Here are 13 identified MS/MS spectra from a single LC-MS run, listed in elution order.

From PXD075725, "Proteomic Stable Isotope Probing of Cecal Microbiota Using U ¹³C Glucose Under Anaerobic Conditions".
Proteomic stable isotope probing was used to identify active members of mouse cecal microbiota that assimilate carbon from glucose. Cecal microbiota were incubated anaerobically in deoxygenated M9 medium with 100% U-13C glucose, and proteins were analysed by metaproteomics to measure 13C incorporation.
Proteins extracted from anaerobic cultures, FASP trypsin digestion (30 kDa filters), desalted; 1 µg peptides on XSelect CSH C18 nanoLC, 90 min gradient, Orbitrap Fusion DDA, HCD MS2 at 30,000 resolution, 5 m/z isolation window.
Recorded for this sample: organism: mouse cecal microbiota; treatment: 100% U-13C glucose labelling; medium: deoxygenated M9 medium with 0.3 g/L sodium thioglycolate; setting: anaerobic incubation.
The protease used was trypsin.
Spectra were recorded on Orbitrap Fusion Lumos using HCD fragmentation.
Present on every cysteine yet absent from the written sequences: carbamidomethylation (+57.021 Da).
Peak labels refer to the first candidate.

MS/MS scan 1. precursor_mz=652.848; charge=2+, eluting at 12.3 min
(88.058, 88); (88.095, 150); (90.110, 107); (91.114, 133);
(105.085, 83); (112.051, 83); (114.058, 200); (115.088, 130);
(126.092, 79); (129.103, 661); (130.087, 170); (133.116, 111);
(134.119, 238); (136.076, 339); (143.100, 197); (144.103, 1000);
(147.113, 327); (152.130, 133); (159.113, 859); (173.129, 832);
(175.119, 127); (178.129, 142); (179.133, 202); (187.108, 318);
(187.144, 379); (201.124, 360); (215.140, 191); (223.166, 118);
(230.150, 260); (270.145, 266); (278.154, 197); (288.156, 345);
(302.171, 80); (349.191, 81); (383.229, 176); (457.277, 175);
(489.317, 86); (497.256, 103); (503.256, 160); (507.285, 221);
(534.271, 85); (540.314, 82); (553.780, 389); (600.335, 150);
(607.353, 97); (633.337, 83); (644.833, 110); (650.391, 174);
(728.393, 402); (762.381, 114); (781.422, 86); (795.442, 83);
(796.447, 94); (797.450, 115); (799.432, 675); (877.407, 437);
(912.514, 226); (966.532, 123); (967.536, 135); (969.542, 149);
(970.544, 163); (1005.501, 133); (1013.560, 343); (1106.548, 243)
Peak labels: 147.113 [y1 +K], 278.154 [y2 +M], 349.191 [y3 +A], 534.271 [y5 +NA], 633.337 [y6 +V], 762.381 [y7 +E], 877.407 [y8 +D], 129.103 [y1-H2O], 130.087 [y1-NH3]
First choice: KVTVDEVNAAMK
Estimated confidence: 0.90
Other contenders: nothing close

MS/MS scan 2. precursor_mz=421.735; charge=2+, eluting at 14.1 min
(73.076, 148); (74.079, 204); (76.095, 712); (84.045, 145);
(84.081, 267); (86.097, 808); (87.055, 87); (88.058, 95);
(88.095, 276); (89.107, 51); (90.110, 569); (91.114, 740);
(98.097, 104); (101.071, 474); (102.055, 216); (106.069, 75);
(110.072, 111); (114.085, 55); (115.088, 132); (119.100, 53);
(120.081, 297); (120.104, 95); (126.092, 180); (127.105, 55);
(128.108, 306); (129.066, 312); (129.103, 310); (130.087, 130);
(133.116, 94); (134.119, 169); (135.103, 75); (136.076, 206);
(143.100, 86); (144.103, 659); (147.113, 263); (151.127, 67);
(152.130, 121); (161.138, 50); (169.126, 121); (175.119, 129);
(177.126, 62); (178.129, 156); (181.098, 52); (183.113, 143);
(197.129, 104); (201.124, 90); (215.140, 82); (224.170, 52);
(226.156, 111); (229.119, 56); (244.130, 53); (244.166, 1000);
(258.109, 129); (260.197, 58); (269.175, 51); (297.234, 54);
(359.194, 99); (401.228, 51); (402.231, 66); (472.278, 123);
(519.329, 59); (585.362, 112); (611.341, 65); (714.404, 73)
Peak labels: 147.113 [y1 +K], 260.197 [y2 +L], 472.278 [y4 +PD], 585.362 [y5 +L], 714.404 [y6 +E], 258.109 [b2 +QE], 129.103 [y1-H2O], 130.087 [y1-NH3], 101.071 [a1], 84.045 [imm(E-H2O)], 84.081 [imm(K-NH3)], 86.097 [imm(L/I)], 102.055 [imm(E)]
First choice: QELPDLK
Estimated confidence: 0.95
Other contenders: nothing close

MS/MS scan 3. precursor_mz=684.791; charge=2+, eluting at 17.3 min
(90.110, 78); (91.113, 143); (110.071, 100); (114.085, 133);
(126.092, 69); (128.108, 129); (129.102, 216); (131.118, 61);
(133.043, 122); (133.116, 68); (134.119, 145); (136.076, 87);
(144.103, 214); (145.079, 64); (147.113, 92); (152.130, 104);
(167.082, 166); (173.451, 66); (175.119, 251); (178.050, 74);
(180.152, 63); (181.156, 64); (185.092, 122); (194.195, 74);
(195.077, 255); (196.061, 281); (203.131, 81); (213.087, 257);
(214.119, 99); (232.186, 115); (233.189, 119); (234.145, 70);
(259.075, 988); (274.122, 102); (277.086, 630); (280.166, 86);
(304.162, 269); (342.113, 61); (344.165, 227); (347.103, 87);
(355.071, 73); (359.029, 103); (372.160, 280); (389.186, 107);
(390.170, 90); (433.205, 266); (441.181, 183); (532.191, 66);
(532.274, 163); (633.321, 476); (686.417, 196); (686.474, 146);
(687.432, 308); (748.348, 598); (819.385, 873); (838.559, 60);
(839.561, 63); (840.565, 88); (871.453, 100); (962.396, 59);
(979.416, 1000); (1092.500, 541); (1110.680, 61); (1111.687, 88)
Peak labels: 175.119 [y1 +R], 304.162 [y2 +E], 433.205 [y3 +E], 532.274 [y4 +V], 633.321 [y5 +T], 748.348 [y6 +D], 819.385 [y7 +A], 979.416 [y8 +C], 1092.500 [y9 +I], 277.086 [b2 +EM(ox)], 390.170 [b3 +I], 962.396 [y8-NH3], 213.087 [b2-CH4SO], 259.075 [b2-H2O], 372.160 [b3-H2O], 532.191 [b4-H2O], 274.122 [IC internal], 347.103 [CAD internal], 133.043 [imm(C(cam))]
First choice: EM(ox)ICADTVEER
Estimated confidence: 0.99
Other contenders: nothing close

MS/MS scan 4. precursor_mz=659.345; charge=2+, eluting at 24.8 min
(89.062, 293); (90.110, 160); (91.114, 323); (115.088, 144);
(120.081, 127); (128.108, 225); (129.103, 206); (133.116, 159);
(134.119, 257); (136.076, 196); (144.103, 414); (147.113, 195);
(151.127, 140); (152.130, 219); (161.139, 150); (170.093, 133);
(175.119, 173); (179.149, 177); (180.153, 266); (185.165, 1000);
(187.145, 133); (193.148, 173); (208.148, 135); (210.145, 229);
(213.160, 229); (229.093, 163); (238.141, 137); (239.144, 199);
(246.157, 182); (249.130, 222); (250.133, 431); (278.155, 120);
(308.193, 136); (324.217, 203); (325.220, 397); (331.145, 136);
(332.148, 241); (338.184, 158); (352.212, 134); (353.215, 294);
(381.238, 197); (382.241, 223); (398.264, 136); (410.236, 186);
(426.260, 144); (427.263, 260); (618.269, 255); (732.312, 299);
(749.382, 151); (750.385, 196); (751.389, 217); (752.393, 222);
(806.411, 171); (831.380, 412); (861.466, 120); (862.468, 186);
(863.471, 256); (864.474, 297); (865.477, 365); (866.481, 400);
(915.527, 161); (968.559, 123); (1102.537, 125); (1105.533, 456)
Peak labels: 147.113 [y1 +K], 278.155 [y2 +M], 806.411 [y7], 1105.533 [y11], 213.160 [b2 +VI], 129.103 [y1-H2O], 185.165 [a2]
First choice: VIGGNATDQALMK
Estimated confidence: 0.90
Other contenders: nothing close

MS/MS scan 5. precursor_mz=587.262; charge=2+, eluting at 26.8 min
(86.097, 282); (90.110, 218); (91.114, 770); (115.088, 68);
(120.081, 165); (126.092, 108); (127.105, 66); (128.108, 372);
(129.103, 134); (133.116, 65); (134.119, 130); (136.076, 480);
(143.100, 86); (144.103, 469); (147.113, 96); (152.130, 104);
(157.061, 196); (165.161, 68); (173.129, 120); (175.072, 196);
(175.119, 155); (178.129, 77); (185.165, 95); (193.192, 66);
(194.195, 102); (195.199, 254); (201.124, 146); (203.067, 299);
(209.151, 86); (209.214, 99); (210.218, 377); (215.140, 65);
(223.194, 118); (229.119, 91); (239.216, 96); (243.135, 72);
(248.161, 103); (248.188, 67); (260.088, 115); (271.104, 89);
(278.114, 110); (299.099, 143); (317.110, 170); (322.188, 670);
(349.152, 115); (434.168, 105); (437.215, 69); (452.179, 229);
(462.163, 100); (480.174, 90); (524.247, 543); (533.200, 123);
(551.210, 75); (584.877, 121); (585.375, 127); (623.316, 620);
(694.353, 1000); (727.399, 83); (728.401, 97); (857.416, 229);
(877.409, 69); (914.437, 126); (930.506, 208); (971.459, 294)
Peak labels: 175.119 [y1 +R], 322.188 [y2 +F], 437.215 [y3 +D], 524.247 [y4 +S], 623.316 [y5 +V], 694.353 [y6 +A], 857.416 [y7 +Y], 914.437 [y8 +G], 971.459 [y9 +G], 203.067 [b2 +SD], 260.088 [b3 +G], 317.110 [b4 +G], 480.174 [b5 +Y], 551.210 [b6 +A], 299.099 [b4-H2O], 462.163 [b5-H2O], 533.200 [b6-H2O], 175.072 [a2], 452.179 [a5], 278.114 [GGY internal], 349.152 [GGYA internal], 120.081 [imm(F)], 136.076 [imm(Y)]
First choice: SDGGYAVSDFR
Estimated confidence: 0.99
Other contenders: nothing close

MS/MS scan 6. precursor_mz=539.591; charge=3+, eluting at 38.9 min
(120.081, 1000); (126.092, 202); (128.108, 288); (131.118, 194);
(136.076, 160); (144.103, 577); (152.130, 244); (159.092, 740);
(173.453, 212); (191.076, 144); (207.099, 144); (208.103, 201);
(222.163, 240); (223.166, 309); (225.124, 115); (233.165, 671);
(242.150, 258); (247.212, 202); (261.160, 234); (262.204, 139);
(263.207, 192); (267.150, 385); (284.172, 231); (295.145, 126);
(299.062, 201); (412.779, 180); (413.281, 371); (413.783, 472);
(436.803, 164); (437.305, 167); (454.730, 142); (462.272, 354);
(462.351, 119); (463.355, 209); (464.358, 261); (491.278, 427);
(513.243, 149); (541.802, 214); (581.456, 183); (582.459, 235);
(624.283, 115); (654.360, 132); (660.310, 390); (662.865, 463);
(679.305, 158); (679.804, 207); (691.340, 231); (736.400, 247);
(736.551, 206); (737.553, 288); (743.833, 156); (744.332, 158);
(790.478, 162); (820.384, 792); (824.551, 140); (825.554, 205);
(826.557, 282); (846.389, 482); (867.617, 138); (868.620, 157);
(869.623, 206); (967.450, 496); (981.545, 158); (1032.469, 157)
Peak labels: 284.172 [y2 +HK], 513.243 [y4 +ND], 660.310 [y5 +F], 846.389 [y6 +W], 1032.469 [y7 +W], 624.283 [y10++ +GSA], 242.150 [b2 +IQ], 679.305 [y11-H2O++], 679.804 [y11-NH3++], 743.833 [y12-NH3++], 225.124 [b2-NH3], 120.081 [imm(F)], 159.092 [imm(W)], 744.332 [y12-NH3++ M+1]
First choice: IQQGSAWWFNDHK
Estimated confidence: 0.99
Other contenders: nothing close

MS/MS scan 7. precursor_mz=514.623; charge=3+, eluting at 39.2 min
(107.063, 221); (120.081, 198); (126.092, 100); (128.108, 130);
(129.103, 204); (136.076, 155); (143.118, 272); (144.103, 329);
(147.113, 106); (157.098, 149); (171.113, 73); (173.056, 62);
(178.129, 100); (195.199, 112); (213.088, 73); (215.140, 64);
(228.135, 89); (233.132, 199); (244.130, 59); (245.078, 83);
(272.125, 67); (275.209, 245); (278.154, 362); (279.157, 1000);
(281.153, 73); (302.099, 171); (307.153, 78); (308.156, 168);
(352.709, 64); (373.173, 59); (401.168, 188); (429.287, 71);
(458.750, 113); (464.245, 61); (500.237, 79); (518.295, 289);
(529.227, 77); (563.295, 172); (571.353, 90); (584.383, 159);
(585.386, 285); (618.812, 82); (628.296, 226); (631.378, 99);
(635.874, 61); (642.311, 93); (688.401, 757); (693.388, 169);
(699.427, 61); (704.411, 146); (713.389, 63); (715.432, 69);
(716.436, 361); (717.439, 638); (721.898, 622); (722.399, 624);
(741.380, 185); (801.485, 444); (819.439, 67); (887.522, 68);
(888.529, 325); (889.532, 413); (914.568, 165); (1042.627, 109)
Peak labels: 147.113 [y1 +K], 275.209 [y2 +K], 518.295 [y5 +GAD], 631.378 [y6 +L], 688.401 [y7 +G], 801.485 [y8 +L], 914.568 [y9 +I], 1042.627 [y10 +Q], 571.353 [y11++ +V], 635.874 [y12++ +E], 693.388 [y13++ +D], 721.898 [y14++ +G], 157.098 [b2 +VG], 272.125 [b3 +D], 401.168 [b4 +E], 500.237 [b5 +V], 628.296 [b6 +Q], 741.380 [b7 +I], 713.389 [y14-NH3++], 129.103 [a2], 244.130 [a3], 373.173 [a4], 228.135 [GLG internal], 302.099 [GDE internal], 722.399 [y14++ M+1]
First choice: VGDEVQILGLGADKK
Estimated confidence: 0.99
Other contenders: nothing close

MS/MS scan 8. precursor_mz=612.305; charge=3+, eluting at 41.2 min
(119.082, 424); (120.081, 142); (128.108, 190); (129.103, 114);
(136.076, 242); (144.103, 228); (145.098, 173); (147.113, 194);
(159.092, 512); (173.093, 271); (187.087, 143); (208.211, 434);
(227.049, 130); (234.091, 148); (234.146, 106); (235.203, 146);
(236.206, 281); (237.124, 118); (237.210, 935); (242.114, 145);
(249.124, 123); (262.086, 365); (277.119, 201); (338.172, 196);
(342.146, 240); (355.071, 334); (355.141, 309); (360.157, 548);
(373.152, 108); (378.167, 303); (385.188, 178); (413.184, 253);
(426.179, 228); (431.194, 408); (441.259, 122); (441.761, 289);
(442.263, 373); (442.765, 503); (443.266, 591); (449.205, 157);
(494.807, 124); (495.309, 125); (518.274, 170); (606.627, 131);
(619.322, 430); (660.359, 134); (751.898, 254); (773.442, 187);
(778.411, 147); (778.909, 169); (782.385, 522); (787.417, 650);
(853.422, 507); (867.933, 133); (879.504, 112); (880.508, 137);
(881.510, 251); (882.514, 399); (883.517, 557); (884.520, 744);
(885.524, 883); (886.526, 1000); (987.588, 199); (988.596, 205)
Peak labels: 147.113 [y1 +K], 660.359 [y6], 773.442 [y7 +L], 886.526 [y8 +I], 751.898 [y13++], 787.417 [y14++ +A], 262.086 [b2 +TC], 129.103 [y1-H2O], 442.263 [y4-H2O], 778.411 [y14-H2O++], 778.909 [y14-NH3++], 234.091 [a2], 606.627 [p-NH3+++], 136.076 [imm(Y)]
First choice: TCAYTNHTILAEALEK
Estimated confidence: 0.90
Other contenders: nothing close

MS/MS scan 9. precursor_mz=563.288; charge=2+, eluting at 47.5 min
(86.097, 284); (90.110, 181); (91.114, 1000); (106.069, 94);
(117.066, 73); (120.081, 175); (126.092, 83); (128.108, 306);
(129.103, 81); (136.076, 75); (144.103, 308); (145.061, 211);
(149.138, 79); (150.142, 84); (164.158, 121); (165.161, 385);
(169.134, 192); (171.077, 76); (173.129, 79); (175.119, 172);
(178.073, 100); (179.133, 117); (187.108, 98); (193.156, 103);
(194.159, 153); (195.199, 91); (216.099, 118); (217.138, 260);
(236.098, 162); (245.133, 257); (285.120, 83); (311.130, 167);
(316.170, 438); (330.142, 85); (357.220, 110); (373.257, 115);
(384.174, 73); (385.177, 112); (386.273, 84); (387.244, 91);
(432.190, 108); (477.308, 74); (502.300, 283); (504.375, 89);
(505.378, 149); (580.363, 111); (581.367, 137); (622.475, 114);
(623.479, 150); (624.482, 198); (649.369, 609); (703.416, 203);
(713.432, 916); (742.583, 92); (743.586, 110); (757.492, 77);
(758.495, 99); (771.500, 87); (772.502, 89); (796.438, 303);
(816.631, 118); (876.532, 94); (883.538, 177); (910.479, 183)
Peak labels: 175.119 [y1 +R], 373.257 [y3 +VV], 502.300 [y4 +E], 649.369 [y5 +F], 796.438 [y6 +F], 910.479 [y7 +N], 145.061 [b2 +SG], 216.099 [b3 +A], 330.142 [b4 +N], 117.066 [a2], 120.081 [imm(F)]
First choice: SGANFFEVVR
Estimated confidence: 0.99
Other contenders: nothing close

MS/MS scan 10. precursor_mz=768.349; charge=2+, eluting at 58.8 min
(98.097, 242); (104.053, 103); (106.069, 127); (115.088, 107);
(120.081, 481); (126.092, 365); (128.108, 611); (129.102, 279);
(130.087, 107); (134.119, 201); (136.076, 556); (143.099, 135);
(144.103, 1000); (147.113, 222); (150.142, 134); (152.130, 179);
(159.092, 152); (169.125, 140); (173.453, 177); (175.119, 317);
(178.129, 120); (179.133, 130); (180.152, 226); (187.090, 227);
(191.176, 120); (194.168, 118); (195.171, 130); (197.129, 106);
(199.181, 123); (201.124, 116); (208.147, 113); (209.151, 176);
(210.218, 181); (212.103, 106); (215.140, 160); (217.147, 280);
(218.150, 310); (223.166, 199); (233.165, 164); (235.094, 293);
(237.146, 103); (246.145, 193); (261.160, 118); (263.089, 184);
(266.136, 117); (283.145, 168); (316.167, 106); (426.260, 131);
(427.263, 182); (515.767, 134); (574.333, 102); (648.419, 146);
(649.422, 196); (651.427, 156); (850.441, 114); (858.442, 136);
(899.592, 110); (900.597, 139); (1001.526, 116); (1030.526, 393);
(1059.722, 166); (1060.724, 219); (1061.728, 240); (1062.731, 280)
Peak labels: 147.113 [y1 +K], 1030.526 [y9], 515.767 [y9++], 263.089 [b2 +MM], 129.102 [y1-H2O], 130.087 [y1-NH3], 235.094 [a2], 104.053 [imm(M)]
First choice: MMENPEQLVEGMK
Estimated confidence: 0.90
Other contenders: nothing close

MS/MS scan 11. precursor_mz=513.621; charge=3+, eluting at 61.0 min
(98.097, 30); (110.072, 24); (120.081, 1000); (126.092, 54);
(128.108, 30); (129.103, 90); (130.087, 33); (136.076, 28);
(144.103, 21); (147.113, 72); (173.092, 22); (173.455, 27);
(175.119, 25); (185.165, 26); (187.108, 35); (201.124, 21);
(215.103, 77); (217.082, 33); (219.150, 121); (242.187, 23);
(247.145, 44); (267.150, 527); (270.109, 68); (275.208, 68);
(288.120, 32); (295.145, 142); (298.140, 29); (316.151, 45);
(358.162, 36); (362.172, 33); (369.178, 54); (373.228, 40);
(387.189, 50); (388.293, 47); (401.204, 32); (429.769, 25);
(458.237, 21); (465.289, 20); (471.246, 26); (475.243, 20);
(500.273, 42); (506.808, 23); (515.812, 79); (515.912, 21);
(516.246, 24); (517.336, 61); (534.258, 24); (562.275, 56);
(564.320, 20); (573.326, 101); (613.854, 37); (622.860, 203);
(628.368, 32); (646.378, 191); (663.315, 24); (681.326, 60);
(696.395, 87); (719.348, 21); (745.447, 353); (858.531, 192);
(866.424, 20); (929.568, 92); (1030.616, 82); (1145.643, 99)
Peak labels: 147.113 [y1 +K], 275.208 [y2 +K], 388.293 [y3 +I], 517.336 [y4 +E], 646.378 [y5 +E], 745.447 [y6 +V], 373.228 [y6++], 858.531 [y7 +I], 429.769 [y7++], 929.568 [y8 +A], 465.289 [y8++], 1030.616 [y9 +T], 515.812 [y9++], 1145.643 [y10 +D], 573.326 [y10++], 622.860 [y11++ +V], 696.395 [y12++ +F], 295.145 [b2 +FF], 681.326 [b6], 129.103 [y1-H2O], 130.087 [y1-NH3], 628.368 [y5-H2O], 506.808 [y9-H2O++], 564.320 [y10-H2O++], 613.854 [y11-H2O++], 663.315 [b6-H2O], 267.150 [a2], 173.092 [TA internal], 187.108 [VD-CO internal], 215.103 [VD internal], 217.082 [DT internal], 219.150 [FV-CO internal], 242.187 [IK internal], 247.145 [FV internal], 270.109 [DTA-H2O internal], 288.120 [DTA internal], 298.140 [VDT-H2O internal], 316.151 [VDT internal], 358.162 [VEE internal], 362.172 [FVD internal], 387.189 [VDTA internal], 401.204 [DTAI internal], 471.246 [IVEE internal], 500.273 [EEIK internal], 120.081 [imm(F)]
First choice: FFVDTAIVEEIKK
Estimated confidence: 0.99
Other contenders: nothing close

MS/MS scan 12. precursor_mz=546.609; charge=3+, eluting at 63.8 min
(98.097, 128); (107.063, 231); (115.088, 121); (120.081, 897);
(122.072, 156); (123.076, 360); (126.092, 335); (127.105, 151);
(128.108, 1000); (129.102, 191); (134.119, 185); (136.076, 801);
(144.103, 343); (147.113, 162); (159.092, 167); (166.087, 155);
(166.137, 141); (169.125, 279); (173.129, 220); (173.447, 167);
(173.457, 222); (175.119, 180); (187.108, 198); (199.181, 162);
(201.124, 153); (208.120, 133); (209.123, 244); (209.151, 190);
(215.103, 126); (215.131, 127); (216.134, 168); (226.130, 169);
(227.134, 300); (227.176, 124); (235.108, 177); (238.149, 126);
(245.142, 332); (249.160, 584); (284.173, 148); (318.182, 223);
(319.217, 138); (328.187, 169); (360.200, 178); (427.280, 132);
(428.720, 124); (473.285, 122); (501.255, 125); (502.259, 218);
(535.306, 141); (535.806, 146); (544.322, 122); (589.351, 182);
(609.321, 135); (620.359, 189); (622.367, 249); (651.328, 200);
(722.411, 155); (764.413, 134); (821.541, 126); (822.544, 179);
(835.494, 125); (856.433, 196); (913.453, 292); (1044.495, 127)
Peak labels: 147.113 [y1 +K], 284.173 [y2 +H], 856.433 [y8], 428.720 [y8++], 913.453 [y9 +G], 1044.495 [y10 +M], 129.102 [y1-H2O], 249.160 [a2], 318.182 [GFL internal], 120.081 [imm(F)], 136.076 [imm(Y)]
First choice: LYGFLMGPGGFVDHK
Estimated confidence: 0.90
Other contenders: nothing close

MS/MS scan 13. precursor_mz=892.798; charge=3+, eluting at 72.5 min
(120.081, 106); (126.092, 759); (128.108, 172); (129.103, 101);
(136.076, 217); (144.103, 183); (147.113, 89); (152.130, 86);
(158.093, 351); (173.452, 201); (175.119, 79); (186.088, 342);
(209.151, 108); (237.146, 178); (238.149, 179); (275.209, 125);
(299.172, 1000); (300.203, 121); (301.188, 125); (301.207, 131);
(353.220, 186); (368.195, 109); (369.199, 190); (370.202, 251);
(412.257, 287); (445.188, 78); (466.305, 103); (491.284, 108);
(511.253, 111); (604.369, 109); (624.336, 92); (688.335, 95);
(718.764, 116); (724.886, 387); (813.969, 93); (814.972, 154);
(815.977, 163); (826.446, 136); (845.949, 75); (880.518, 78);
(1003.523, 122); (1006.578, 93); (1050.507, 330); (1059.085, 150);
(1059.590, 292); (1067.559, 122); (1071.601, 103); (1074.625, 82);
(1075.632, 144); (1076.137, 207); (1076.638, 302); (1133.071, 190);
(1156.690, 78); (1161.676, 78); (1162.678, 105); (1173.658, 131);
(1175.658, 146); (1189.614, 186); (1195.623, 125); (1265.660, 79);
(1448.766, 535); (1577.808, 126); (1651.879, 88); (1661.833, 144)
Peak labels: 147.113 [y1 +K], 275.209 [y2 +K], 491.284 [y4 +TD], 604.369 [y5 +I], 880.518 [y7 +YI], 1195.623 [y10 +DAE], 1448.766 [y13 +PGV], 724.886 [y13++], 1577.808 [y14 +E], 845.949 [y15++ +I], 1003.523 [y18++ +DTV], 1067.559 [y19++ +Q], 1133.071 [y20++ +M], 1189.614 [y21++ +L], 186.088 [b2 +NA], 299.172 [b3 +I], 412.257 [b4 +L], 129.103 [y1-H2O], 158.093 [a2], 136.076 [imm(Y)]
First choice: NAILMQDTVIEPGVDAEYIITDKK
Estimated confidence: 0.99
Other contenders: nothing close